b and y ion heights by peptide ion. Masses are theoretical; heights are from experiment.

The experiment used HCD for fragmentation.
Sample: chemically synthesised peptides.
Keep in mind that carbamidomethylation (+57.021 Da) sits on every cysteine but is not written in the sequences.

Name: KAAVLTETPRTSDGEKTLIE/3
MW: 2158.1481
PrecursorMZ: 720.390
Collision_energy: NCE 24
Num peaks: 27
148.060 26 y1
200.139 22 b2
261.145 30 y2
271.176 10 b3
370.245 34 b4
374.229 10 y3
475.276 6 y4
483.329 28 b5
534.314 6 b10++
628.354 26 b12++
673.352 14 y12++
685.867 66 b13++
713.419 16 b7
714.378 100 b14++
723.875 28 y13++
778.899 34 b15++
788.397 24 y14++
789.435 36 y7
814.467 8 b8
838.921 60 y15++
842.947 40 b16++
893.471 26 b17++
895.463 76 y16++
944.997 32 y17++
950.013 30 b18++
980.515 62 y18++
1016.034 66 y19++

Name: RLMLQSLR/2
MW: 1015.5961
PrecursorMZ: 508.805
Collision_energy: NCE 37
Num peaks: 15
175.119 100 y1
270.192 4 b2
288.203 8 y2
321.691 4 b5++
365.207 3 b6++
375.235 9 y3
401.233 15 b3
503.294 12 y4
514.317 33 b4
616.378 24 y5
642.376 34 b5
729.408 56 b6
747.418 65 y6
842.492 23 b7
860.502 69 y7

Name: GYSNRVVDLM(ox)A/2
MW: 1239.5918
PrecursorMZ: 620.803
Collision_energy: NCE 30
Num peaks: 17
221.092 10 b2
237.090 81 y2
308.124 2 b3
350.174 14 y3
446.220 13 b8++
465.201 5 y4
502.762 14 b9++
564.270 3 y5
576.279 6 b10++
578.268 16 b5
677.337 17 b6
776.405 50 b7
819.439 3 y7
891.432 100 b8
933.482 4 y8
1004.516 74 b9
1020.514 15 y9

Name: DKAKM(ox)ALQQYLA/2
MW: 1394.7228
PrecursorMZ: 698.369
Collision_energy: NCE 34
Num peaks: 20
203.139 99 y2
244.129 53 b2
315.166 44 b3
331.171 4 b6++
366.202 11 y3
387.713 19 b7++
443.261 28 b4
451.742 44 b8++
494.261 13 y4
515.771 100 b9++
541.289 6 y9++
590.297 21 b5
597.303 49 b10++
653.845 7 b11++
661.334 31 b6
774.418 60 b7
902.476 56 b8
1030.535 54 b9
1152.608 6 y10
1193.598 24 b10

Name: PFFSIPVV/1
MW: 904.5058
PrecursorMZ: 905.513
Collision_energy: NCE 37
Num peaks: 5
217.155 4 y2
245.128 100 b2
314.207 9 y3
392.197 27 b3
479.229 20 b4

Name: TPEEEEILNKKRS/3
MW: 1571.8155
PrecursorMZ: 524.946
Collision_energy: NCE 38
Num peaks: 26
106.050 2 y1
199.108 60 b2
259.674 6 y4++
262.151 19 y2
316.696 17 y5++
328.150 9 b3
373.238 22 y6++
390.246 41 y3
429.780 25 y7++
457.193 6 b4
494.301 18 y8++
518.341 36 y4
558.822 32 y9++
586.235 10 b5
623.344 64 y10++
632.384 100 y5
687.865 85 y11++
715.278 17 b6
736.391 28 y12++
745.468 82 y6
828.362 3 b7
858.552 25 y7
987.595 18 y8
1116.637 15 y9
1245.680 7 y10
1374.722 3 y11

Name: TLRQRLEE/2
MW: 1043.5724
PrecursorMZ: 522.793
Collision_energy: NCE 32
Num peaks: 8
148.060 29 y1
215.139 29 b2
328.204 43 b5++
371.240 14 b3
449.267 100 b7++
472.270 14 y7++
546.288 14 y4
674.347 57 y5

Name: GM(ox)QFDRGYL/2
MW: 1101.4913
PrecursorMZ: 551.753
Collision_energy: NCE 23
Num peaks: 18
132.102 20 y1
205.064 39 b2
295.165 8 y2
333.123 18 b3
352.187 2 y3
404.674 3 b7++
449.725 15 y7++
480.191 8 b4
486.206 52 b8++
508.288 8 y4
523.242 10 y8++
595.218 3 b5
623.315 27 y5
751.319 10 b6
770.383 48 y6
808.341 15 b7
898.442 100 y7
971.404 36 b8

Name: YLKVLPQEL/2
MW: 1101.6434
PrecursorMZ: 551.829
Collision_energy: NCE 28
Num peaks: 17
132.102 30 y1
261.145 12 y2
277.155 25 b2
357.731 8 b6++
389.203 5 y3
405.250 11 b3
413.755 3 y7++
421.760 19 b7++
486.256 95 y4
504.318 34 b4
599.340 10 y5
617.402 100 b5
714.455 13 b6
826.503 45 y7
842.513 56 b7
939.587 10 y8
971.556 23 b8

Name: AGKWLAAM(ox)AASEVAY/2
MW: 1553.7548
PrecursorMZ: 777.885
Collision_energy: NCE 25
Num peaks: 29
182.081 59 y1
253.118 94 y2
257.161 11 b3
352.187 17 y3
423.221 5 b8++
443.240 11 b4
458.739 12 b9++
481.229 5 y4
494.258 23 b10++
537.774 15 b11++
556.324 61 b5
568.261 5 y5
602.295 100 b12++
627.361 52 b6
639.298 4 y6
651.829 95 b13++
687.348 60 b14++
698.398 38 b7
710.336 8 y7
845.434 28 b8
857.371 6 y8
916.471 23 b9
928.408 6 y9
987.508 45 b10
999.445 7 y10
1074.540 17 b11
1203.583 58 b12
1302.651 48 b13
1373.688 11 b14

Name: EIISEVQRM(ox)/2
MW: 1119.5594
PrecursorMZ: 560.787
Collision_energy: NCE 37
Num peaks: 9
166.053 21 y1
243.134 56 b2
322.154 14 y2
450.213 25 y3
549.281 43 y4
678.324 27 y5
765.356 100 y6
878.440 40 y7
955.521 2 b8

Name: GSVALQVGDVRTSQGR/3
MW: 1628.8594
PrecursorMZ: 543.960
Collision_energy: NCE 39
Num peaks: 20
145.061 4 b2
175.119 10 y1
232.140 2 y2
244.129 10 b3
315.166 8 b4
352.694 2 y6++
360.199 1 y3
402.228 100 y7++
447.231 4 y4
459.741 3 y8++
488.252 11 y9++
537.786 23 y10++
548.279 11 y5
601.815 40 y11++
658.357 51 y12++
693.876 64 y13++
743.410 8 y14++
803.448 2 y7
918.475 1 y8
975.497 1 y9